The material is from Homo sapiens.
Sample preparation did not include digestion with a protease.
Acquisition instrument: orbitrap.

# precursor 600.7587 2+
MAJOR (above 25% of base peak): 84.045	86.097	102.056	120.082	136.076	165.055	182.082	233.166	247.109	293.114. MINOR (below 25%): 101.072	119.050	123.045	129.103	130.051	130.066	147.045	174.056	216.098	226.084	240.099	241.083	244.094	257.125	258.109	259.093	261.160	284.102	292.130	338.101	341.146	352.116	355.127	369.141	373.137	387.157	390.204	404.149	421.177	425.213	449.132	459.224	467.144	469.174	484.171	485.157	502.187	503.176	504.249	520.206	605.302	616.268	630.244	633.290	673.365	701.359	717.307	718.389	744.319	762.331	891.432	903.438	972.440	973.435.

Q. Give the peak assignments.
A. 182.082 y1; 261.160 b2; 390.204 b3; 504.249 b4; 633.290 b5; 762.331 b6; 293.114 y2-H2O; 421.177 y3-H2O; 616.268 b5-NH3; 744.319 b6-H2O; 233.166 a2; 216.098 int. EN-CO; 226.084 int. EN-H2O; 240.099 int. EQ-H2O; 241.083 int. EE-H2O; 244.094 int. EN; 258.109 int. EQ; 259.093 int. EE; 355.127 int. ENE-H2O; 373.137 int. ENE; 84.045 immonium E-H2O; 86.097 immonium L/I; 101.072 immonium Q; 102.056 immonium E; 120.082 immonium F; 136.076 immonium Y

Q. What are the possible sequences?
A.
  FIENEEQEY | 0.99

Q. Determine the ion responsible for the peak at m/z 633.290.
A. The identity of the m/z 633.290 peak is b5: the first 5 residues (FIENE), charge 1+.

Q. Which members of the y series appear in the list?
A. y1.

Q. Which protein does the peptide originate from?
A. Annexin A1 (ANXA1, P04083), residues 13 to 21.

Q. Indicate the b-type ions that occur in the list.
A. b2, b3, b4, b5 and b6.